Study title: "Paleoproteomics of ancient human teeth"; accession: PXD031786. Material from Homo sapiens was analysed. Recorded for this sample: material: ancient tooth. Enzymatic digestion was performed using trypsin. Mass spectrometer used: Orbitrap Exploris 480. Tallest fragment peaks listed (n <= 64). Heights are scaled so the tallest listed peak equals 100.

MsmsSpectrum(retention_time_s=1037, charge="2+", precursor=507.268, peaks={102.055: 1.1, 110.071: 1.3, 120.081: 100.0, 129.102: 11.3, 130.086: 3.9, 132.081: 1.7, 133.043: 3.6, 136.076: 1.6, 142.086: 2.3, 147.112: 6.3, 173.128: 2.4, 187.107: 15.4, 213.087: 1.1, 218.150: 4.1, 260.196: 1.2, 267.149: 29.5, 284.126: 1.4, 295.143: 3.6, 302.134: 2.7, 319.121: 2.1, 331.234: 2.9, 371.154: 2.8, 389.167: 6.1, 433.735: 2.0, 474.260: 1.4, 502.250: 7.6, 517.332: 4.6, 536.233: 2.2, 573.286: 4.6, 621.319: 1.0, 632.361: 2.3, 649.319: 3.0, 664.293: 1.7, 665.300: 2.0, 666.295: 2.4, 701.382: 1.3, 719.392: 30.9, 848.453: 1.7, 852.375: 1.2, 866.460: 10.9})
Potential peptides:
* FFSDK(+58.01)IAK (75%)
* none of these (25%)
Measured neutral mass: 1012.521 Da
Peak assignments:
ion	m/z
Imm-F	120.081
y1-H2O	129.102
y1-NH3	130.086
y1	147.112
y2	218.150
a2	267.149
b2	295.143
internal DK(+58.01)	302.134
y3	331.234
internal SDK(+58.01)-H2O	371.154
internal SDK(+58.01)	389.167
y7++	433.735
internal SDK(+58.01)I	502.250
y4	517.332
internal FSDK(+58.01)	536.233
y5	632.361
y6-H2O	701.382
y6	719.392
y7-H2O	848.453
y7	866.460